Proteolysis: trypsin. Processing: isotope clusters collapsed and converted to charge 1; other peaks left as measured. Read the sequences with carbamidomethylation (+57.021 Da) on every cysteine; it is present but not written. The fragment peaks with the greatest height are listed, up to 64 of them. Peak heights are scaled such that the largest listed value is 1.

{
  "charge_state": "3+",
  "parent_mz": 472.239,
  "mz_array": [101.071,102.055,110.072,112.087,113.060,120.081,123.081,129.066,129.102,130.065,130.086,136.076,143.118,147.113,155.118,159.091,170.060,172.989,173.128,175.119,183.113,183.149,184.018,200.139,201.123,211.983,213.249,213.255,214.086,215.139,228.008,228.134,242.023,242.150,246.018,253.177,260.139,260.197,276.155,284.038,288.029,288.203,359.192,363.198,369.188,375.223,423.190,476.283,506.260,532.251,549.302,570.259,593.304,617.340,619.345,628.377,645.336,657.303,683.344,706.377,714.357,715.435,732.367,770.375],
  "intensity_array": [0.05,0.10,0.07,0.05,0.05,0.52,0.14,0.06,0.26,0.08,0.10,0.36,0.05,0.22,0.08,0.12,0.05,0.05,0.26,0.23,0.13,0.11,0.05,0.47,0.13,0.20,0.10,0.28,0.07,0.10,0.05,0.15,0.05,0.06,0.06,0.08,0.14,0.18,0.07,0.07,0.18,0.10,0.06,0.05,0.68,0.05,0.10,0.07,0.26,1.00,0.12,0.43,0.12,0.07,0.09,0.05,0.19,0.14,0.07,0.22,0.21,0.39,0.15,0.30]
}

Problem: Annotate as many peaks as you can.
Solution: 147.113 = y_1; 276.155 = y_2; 423.190 = y_3; 570.259 = y_4; 683.344 = y_5; 770.375 = y_6; 369.188 = b_3; 532.251 = b_4; 645.336 = b_5; 732.367 = b_6; 129.102 = y_1-H2O; 130.086 = y_1-NH3; 359.192 = y_3-CH4SO; 506.260 = y_4-CH4SO; 619.345 = y_5-CH4SO; 706.377 = y_6-CH4SO; 714.357 = b_6-H2O; 617.340 = a_5; 173.128 = internal-IS-CO; 183.113 = internal-IS-H2O; 201.123 = internal-IS; 102.055 = imm(E); 112.087 = imm(R-NH3); 120.081 = imm(F); 136.076 = imm(Y)

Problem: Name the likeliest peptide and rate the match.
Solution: RPDYISIFM(ox)EK (0.99)

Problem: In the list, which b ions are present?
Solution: b3, b4, b5 and b6.

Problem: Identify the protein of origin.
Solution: superoxide dismutase (LOC104223967, A0A1U7WHU2, Nicotiana sylvestris), residues 238 to 248 (other genes whose proteins hold it: 6).